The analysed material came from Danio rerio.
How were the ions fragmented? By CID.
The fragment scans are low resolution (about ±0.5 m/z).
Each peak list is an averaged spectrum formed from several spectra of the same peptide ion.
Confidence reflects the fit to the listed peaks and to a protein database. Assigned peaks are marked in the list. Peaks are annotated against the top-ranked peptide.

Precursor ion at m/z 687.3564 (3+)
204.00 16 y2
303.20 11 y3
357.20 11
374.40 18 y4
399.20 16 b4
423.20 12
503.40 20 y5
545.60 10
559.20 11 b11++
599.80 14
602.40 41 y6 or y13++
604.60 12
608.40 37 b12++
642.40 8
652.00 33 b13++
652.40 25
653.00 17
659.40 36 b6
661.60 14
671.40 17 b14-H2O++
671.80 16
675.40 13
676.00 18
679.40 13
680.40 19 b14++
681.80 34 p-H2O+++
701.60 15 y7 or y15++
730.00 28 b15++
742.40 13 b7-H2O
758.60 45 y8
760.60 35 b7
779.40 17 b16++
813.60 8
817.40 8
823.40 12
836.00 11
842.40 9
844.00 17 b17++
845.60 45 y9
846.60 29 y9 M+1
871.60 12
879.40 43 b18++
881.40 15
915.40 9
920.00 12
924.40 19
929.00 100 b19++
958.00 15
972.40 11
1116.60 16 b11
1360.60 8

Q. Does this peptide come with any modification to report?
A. No reportable modification.

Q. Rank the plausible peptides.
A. TPSLPYTPGSDVSGVVEAVGK
Estimated probability: 99%

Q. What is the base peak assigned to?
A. The identity of the m/z 929.00 peak is b19++: the first 19 residues (TPSLPYTPGSDVSGVVEAV), charge 2+.

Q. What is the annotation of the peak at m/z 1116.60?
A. It is b11 at m/z 1116.60: the first 11 residues (TPSLPYTPGSD), charge 1+.

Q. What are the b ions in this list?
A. b4, b6, b7, b11, b12, b13, b14, b15, b16, b17, b18 and b19.